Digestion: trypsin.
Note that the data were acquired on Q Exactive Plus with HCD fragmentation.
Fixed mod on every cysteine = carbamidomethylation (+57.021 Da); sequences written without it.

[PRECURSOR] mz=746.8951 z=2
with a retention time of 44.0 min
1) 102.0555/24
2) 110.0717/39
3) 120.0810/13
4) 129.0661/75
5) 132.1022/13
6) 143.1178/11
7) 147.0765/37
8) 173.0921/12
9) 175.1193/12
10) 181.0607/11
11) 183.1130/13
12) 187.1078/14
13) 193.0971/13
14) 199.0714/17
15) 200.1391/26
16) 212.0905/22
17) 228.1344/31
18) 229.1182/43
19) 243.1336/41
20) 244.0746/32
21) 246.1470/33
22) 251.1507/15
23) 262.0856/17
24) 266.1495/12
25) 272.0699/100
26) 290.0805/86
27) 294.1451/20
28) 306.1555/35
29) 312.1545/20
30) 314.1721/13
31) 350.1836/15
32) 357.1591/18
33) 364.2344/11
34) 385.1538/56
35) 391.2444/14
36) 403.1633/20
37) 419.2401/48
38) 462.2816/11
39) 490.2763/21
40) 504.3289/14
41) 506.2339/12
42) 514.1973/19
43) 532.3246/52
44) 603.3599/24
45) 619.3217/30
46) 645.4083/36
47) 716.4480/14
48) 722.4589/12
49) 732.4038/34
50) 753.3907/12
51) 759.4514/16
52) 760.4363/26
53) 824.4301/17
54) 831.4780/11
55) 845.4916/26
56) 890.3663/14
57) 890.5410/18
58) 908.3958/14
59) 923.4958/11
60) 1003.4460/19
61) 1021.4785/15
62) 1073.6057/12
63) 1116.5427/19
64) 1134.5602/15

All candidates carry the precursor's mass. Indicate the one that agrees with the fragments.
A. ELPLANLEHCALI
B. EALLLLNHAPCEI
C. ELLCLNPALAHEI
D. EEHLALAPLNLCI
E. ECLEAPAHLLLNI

ECLEAPAHLLLNI, option E.

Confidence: high, 99%
Assignments: {"102.0555": "a1+", "110.0717": "immonium H", "132.1022": "y1+", "228.1344": "y2-H2O+", "229.1182": "y2-NH3+", "246.1470": "y2+", "262.0856": "a2+", "272.0699": "b2-H2O+", "290.0805": "b2+", "306.1555": "internal PAH", "314.1721": "internal LEA", "364.2344": "internal HLL", "385.1538": "b3-H2O+", "403.1633": "b3+", "419.2401": "internal PAHL", "514.1973": "b4-H2O+", "532.3246": "internal PAHLL", "645.4083": "internal PAHLLL", "722.4589": "y6+", "890.5410": "y8+", "908.3958": "b8+", "1021.4785": "b9+", "1073.6057": "y10-NH3+", "1116.5427": "b10-H2O+", "1134.5602": "b10+"}